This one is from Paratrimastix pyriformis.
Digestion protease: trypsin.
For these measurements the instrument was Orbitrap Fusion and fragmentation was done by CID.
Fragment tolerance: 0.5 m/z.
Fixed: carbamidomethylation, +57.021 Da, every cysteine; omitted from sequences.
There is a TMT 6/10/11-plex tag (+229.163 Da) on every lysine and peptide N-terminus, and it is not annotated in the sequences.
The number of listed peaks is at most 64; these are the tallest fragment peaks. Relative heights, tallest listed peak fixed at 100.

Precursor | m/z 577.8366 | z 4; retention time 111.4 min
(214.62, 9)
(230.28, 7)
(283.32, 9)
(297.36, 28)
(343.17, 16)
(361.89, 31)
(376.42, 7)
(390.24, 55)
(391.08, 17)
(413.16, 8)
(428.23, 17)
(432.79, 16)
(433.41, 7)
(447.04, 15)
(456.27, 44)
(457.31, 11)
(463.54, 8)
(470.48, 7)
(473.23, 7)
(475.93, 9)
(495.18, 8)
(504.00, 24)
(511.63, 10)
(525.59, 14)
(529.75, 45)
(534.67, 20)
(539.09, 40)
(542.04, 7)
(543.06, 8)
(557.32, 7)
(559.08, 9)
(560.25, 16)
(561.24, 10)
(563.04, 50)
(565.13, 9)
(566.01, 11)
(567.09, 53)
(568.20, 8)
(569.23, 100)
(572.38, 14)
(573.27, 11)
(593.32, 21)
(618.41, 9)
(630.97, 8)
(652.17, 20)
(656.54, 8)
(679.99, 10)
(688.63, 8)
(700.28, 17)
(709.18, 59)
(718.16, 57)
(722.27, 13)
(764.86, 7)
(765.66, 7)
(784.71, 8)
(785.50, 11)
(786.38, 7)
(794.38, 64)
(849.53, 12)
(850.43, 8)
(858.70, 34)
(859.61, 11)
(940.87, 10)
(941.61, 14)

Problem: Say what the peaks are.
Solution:
m/z 428.23: y3 +RPR
m/z 214.62: y3++
m/z 543.06: y4 +D
m/z 652.17: y10++
m/z 709.18: y11++ +N
m/z 794.38: y13++ +GL
m/z 529.75: y13+++
m/z 858.70: y14++ +E
m/z 343.17: b1 +I
m/z 456.27: b2 +L
m/z 593.32: b3 +H
m/z 297.36: b3++
m/z 722.27: b4 +E
m/z 361.89: b4++
m/z 390.24: b5++ +G
m/z 447.04: b6++ +L
m/z 504.00: b7++ +N
m/z 940.87: b14++
m/z 679.99: b15+++ +R
m/z 457.31: b2 iso1

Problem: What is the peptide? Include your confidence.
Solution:
1. ILHEGLNFVRPFIDRPR: 99%